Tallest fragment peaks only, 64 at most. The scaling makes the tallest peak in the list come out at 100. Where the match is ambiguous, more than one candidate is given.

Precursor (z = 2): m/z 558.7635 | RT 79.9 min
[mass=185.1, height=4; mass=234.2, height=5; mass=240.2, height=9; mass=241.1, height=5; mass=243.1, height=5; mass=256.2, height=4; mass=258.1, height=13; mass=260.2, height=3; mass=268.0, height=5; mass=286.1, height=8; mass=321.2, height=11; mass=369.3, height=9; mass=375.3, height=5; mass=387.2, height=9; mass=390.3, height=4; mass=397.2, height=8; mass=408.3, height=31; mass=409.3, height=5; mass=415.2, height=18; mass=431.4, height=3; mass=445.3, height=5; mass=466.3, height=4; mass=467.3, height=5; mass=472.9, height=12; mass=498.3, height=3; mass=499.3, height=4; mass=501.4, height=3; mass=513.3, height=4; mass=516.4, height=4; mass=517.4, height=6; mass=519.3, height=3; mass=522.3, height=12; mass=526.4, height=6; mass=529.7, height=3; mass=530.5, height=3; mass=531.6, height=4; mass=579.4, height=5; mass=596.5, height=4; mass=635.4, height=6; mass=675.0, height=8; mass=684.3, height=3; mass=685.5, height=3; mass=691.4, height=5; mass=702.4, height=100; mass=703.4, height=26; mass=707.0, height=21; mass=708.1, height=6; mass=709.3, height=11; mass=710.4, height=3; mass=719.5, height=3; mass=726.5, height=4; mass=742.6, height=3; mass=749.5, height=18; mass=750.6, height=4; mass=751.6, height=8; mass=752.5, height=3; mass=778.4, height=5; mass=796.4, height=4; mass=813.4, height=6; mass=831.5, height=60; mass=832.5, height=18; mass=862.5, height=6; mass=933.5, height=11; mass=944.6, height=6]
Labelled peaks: 234.2 y2 +SK, 321.2 y3 +S, 408.3 y4 +S, 702.4 y6 +FF, 831.5 y7 +E, 944.6 y8 +L, 472.9 y8++, 501.4 y9++ +G, 286.1 b3 +N(deam)GL, 415.2 b4 +E, 709.3 b6 +FF, 796.4 b7 +S, 390.3 y4-H2O, 684.3 y6-H2O, 813.4 y7-H2O, 397.2 b4-H2O, 691.4 b6-H2O, 778.4 b7-H2O, 258.1 a3, 387.2 a4, 409.3 y4 13C, 703.4 y6 13C, 710.4 b6 13C, 832.5 y7 13C
Match: N(deam)GLEFFSSSK
Assignment confidence: almost certain
Also possible: none in contention
PTMs: deamidation on N1
Formula: C50H73N11O18
Theoretical neutral mass: 1115.5135 Da
Error: -0.9 ppm
Matched intensity: 62%
Cleavages seen: 7 of 9
From protein: Glycerol-3-phosphate dehydrogenase (glpD, Q5ZZV1)
Location: 172-181
Protein's organism: Mesomycoplasma hyopneumoniae
Measured neutral mass: 1115.512 Da
Residues the ladder does not order: S9-K10

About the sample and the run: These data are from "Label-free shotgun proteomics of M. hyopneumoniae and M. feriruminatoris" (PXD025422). Species listed for the study: Mesomycoplasma hyopneumoniae 232 and Mycoplasma feriruminatoris. Experimental condition: strain: 232; material: cells; medium: Hayflick medium without glucose with 0.5% sodium pyruvate; time: 48 h growth. The digesting enzyme was trypsin. Instrument used: LTQ Orbitrap Velos. Fragmentation used: CID. The fragment scans are low resolution (about ±0.5 m/z).